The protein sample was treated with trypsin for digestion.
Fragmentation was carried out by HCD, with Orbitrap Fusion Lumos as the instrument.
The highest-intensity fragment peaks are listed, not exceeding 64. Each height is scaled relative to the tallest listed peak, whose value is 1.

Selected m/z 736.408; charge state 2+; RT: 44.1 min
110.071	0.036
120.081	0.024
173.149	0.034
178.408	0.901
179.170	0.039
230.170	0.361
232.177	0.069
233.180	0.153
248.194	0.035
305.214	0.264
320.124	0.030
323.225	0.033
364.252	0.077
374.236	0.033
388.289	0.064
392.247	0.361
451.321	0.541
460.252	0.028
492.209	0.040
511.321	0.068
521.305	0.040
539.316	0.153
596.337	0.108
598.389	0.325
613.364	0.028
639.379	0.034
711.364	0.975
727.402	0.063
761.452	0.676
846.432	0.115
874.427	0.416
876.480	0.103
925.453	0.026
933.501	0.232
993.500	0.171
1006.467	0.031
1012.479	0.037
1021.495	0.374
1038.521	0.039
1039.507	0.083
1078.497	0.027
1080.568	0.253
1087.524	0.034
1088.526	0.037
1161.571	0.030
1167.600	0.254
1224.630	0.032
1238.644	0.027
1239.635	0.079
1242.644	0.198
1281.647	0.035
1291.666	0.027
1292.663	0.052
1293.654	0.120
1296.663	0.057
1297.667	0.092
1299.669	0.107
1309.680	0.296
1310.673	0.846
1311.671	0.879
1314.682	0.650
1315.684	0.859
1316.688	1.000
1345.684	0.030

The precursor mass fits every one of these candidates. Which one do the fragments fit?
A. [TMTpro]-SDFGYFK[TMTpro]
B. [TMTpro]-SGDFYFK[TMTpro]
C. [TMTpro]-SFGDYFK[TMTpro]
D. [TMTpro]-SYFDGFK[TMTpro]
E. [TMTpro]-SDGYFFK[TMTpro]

It is C, [TMTpro]-SFGDYFK[TMTpro]. Totals of matched b and y ions: 8 for A, 8 for B, 12 for C, 6 for D and 6 for E.

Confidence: very strong
Labelled peaks: 120.08 immonium F; 305.21 whole tag; 320.12 int FGD; 364.25 a1; 392.25 b1; 451.32 y1; 511.32 a2; 521.31 b2-H2O; 539.32 b2; 596.34 b3; 598.39 y2; 711.36 b4; 727.40 parent-H2O(2+); 761.45 y3; 846.43 a5; 874.43 b5; 876.48 y4; 933.50 y5; 993.50 a6; 1021.50 b6; 1080.57 y6